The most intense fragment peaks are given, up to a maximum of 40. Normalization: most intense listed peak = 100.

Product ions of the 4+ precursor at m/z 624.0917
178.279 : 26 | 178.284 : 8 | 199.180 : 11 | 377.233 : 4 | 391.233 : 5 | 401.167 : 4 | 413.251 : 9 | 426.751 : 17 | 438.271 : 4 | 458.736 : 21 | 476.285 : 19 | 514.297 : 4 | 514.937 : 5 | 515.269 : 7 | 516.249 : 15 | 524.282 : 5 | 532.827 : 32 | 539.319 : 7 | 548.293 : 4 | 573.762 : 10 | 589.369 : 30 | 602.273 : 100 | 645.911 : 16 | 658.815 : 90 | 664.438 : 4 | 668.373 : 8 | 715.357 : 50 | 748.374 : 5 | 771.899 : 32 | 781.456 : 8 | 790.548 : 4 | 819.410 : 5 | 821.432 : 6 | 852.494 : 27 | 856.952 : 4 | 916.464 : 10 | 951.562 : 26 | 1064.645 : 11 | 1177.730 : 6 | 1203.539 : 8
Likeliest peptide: KQGVTPGLAVILIGDDPASHSYVR
Estimated confidence: 0.99
PTMs: none
Intensity explained: 90%
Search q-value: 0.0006
Residues whose order the peaks leave open: K1-V4, P6-G7, S19-H20, S21-R24
Identified fragments:
524.282: y(4)
748.374: y(6)
819.410: y(7)
916.464: y(8)
458.736: y(8)^2
516.249: y(9)^2
573.762: y(10)^2
1203.539: y(11)
602.273: y(11)^2
658.815: y(12)^2
715.357: y(13)^2
771.899: y(14)^2
514.937: y(14)^3
821.432: y(15)^2
856.952: y(16)^2
413.251: b(4)
514.297: b(5)
668.373: b(7)
781.456: b(8)
391.233: b(8)^2
852.494: b(9)
426.751: b(9)^2
951.562: b(10)
476.285: b(10)^2
1064.645: b(11)
532.827: b(11)^2
1177.730: b(12)
589.369: b(12)^2
645.911: b(13)^2
401.167: internal IGDD
438.271: internal PGLAV
515.269: y(14)^3 isotope

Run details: The sample was sourced from Bacillus subtilis subsp. subtilis str. 168. Cleavage enzyme: trypsin. Instrument used: Orbitrap Fusion Lumos.